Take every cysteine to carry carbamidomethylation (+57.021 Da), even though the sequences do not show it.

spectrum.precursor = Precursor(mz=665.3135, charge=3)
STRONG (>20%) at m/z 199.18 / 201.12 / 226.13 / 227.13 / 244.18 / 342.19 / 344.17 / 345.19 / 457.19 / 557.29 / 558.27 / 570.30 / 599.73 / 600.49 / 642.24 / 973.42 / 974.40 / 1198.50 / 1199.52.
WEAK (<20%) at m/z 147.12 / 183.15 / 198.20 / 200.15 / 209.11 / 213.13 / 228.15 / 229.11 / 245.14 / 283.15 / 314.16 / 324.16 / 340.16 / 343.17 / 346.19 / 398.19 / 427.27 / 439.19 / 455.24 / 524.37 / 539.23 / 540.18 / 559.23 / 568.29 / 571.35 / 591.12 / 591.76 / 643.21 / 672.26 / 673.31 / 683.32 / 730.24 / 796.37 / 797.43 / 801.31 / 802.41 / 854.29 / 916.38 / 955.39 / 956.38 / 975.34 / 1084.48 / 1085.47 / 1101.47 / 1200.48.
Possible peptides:
- LLDLDPEPQGDEDPDTPK, near certain
Mods: none
Chemical formula: C85H132N20O35
Calculated monoisotopic mass: 1992.9164 Da
Error: +1.1 ppm
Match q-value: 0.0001
Neutral mass: 1992.919 Da
Order not fixed by the main ion series: P6-E7, P14-D15
Peak annotations: 147.12: y(1); 244.18: y(2); 345.19: y(3); 557.29: y(5); 672.26: y(6); 801.31: y(7); 916.38: y(8); 973.42: y(9); 1101.47: y(10); 1198.50: y(11); 599.73: y(11)²⁺; 227.13: b(2); 342.19: b(3); 455.24: b(4); 570.30: b(5); 796.37: b(7); 226.13: y(2)-H2O; 539.23: y(5)-H2O; 955.39: y(9)-H2O; 209.11: b(2)-H2O; 324.16: b(3)-H2O; 199.18: a(2); 314.16: a(3); 427.27: a(4); 540.18: y(5)-H2O M+1; 558.27: y(5) M+1; 571.35: b(5) M+1; 802.41: y(7) M+1; 974.40: y(9) M+1; 1199.52: y(11) M+1

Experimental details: Organism of origin: Mus musculus. Proteolysis: trypsin. Low-resolution MS/MS; allow 0.5 m/z on fragment masses.